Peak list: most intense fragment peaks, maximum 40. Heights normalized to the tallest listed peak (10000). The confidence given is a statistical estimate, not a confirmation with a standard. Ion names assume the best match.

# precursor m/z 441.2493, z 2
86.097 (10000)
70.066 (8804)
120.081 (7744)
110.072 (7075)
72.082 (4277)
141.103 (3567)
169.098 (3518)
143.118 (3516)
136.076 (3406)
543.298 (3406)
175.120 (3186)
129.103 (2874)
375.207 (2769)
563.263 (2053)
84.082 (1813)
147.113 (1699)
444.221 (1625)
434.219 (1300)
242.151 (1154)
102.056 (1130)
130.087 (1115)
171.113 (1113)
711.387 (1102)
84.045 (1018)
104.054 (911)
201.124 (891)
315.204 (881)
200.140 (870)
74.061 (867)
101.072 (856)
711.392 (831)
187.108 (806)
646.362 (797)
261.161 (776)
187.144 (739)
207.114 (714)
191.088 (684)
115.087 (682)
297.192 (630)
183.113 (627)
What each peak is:
m/z 147.113: y1
m/z 375.207: y3
m/z 543.298: y5
m/z 711.387: y7
m/z 171.113: b2
m/z 129.103: y1-H2O
m/z 130.087: y1-NH3
m/z 143.118: a2
m/z 70.066: P immonium
m/z 84.082: K-NH3 immonium
m/z 86.097: L/I immonium
m/z 104.054: M immonium
Candidate: GLPAPAPMK
Certainty: 0.95
Modified residues: none
Calculated monoisotopic mass: 880.4841 Da
Error: -0.0 ppm
Matched intensity: 43%
Cleavages seen: 4 of 8
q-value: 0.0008
Protein match: Small ribosomal subunit protein bS16 (rpsP, A0ABY3YXC1)
Location: 85-93
Neutral mass: 880.484 Da

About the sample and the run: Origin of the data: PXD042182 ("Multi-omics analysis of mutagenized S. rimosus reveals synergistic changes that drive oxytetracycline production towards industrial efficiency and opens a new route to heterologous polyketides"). The sample was prepared from Streptomyces rimosus subsp. rimosus. Sample details: material: cells. The digest was prepared with trypsin. The instrument was Q Exactive HF. The software merged each recognised isotope cluster into one peak at charge 1.